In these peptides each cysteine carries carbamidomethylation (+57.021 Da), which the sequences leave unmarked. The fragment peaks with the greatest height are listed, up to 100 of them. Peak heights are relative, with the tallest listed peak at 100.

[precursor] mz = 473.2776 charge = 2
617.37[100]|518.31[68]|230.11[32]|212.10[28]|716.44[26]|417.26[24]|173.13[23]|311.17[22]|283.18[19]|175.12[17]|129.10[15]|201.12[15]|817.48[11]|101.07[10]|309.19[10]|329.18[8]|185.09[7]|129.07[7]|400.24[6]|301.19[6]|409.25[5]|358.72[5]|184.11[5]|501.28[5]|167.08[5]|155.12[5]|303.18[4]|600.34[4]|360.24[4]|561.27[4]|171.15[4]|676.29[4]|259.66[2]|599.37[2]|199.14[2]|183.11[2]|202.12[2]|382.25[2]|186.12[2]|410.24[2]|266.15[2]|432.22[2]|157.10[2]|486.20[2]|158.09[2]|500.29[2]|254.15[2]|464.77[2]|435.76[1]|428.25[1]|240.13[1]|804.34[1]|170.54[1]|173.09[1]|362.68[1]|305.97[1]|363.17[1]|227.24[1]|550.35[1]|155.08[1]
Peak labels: 101.07 a2; 129.07 b2; 155.08 int. AT-H2O; 158.09 y1-NH3; 171.15 int. VV-CO; 173.09 int. AT; 173.13 int. TV-CO; 175.12 y1; 183.11 int. TV-H2O; 186.12 int. GK; 199.14 int. VV; 201.12 int. TV; 202.12 a3; 212.10 b3-H2O; 230.11 b3; 259.66 y5 2+; 301.19 a4; 309.19 y6 2+; 311.17 b4-H2O; 329.18 b4; 358.72 y7 2+; 360.24 y3; 400.24 y8-H2O 2+; 409.25 y8 2+; 410.24 b5-H2O; 417.26 y4; 428.25 b5; 435.76 y9-H2O 2+; 500.29 y5-H2O; 501.28 y5-NH3; 518.31 y5; 599.37 y6-H2O; 600.34 y6-NH3; 617.37 y6; 716.44 y7; 817.48 y8
Peptide candidates:
#1 GATVVTGGKR [99%]
Mods: none | Precursor error: +0.3 ppm | Cleavages seen: 7 of 9 | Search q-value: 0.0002 | From protein: Succinate-semialdehyde dehydrogenase, mitochondrial (ALDH5A1, P51649) | Protein positions: 403-412 | Organism: Homo sapiens | Precursor neutral mass: 944.541 Da

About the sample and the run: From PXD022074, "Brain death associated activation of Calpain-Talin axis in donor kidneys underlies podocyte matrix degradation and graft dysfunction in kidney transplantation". Organism of origin: Homo sapiens. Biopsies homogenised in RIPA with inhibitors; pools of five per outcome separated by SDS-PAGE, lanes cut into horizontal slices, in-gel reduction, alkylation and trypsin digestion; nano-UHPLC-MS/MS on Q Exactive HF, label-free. The sample: run type: fraction series; material: kidney cortex biopsy, pooled; fraction: gel slice 13. Peptides were generated by digestion with trypsin. Mass spectrometer used: Q Exactive HF.